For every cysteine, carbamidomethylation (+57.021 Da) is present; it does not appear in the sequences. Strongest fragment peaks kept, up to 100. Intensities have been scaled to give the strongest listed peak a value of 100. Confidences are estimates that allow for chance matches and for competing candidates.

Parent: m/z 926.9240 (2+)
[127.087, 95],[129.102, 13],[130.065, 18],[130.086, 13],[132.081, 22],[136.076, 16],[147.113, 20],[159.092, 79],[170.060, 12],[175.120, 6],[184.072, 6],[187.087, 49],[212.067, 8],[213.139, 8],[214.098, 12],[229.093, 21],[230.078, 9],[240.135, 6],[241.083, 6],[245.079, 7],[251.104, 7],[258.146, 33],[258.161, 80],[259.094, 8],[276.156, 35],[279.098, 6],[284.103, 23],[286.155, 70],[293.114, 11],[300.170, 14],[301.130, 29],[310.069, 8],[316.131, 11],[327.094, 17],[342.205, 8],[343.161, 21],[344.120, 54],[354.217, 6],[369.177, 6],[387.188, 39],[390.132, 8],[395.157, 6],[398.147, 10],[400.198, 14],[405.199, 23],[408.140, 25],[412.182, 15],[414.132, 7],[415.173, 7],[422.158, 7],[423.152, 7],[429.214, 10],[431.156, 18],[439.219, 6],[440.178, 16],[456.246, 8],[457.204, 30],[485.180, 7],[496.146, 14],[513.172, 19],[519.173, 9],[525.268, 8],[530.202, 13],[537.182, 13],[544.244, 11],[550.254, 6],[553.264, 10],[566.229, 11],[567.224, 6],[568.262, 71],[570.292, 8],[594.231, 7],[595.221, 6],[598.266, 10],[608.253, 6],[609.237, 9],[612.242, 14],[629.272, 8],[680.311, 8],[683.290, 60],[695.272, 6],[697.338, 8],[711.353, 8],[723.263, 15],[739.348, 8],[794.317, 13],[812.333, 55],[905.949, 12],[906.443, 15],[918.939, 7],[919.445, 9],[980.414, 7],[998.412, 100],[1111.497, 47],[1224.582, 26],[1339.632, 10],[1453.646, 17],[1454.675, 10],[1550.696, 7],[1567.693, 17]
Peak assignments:
y1+: 147.11
y2+: 276.16
y3+: 405.20
y4+: 568.26
y5+: 683.29
y6+: 812.33
y7+: 998.41
y8+: 1111.50
y9+: 1224.58
y11+: 1453.65
y12+: 1567.69
b2+: 286.16
b3+: 400.20
b5+: 629.27
y1-H2O+: 129.10
y1-NH3+: 130.09
y2-H2O+: 258.15
y3-H2O+: 387.19
y4-H2O+: 550.25
y6-H2O+: 794.32
b5-NH3+: 612.24
a2+: 258.16
internal-NN: 229.09
internal-ND: 230.08
internal-EE-H2O: 241.08
internal-ED: 245.08
internal-DY-CO: 251.10
internal-EE: 259.09
internal-DY: 279.10
internal-YE: 293.11
internal-LW: 300.17
internal-WN: 301.13
internal-WE: 316.13
internal-DLL: 342.21
internal-NDL: 343.16
internal-NND: 344.12
internal-EDY-H2O: 390.13
internal-EDY: 408.14
internal-WNN: 415.17
internal-YEE: 422.16
internal-LWE: 429.21
internal-WED: 431.16
internal-NDLL: 456.25
internal-NNDL: 457.20
internal-WNND: 530.20
internal-EDYE: 537.18
internal-LWED: 544.24
imm. Y: 136.08
imm. W: 159.09
Ranking: {"VWNNDLLWEDYEEK": "almost certain, 99%"}
Modifications: none
Calculated mass: 1851.8315 Da
Precursor mass error: +1.0 ppm
Bond coverage: 11 of 13
Organism: Homo sapiens
Precursor neutral mass: 1851.833 Da

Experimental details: Origin (species): Homo sapiens. Precursors were fragmented using HCD.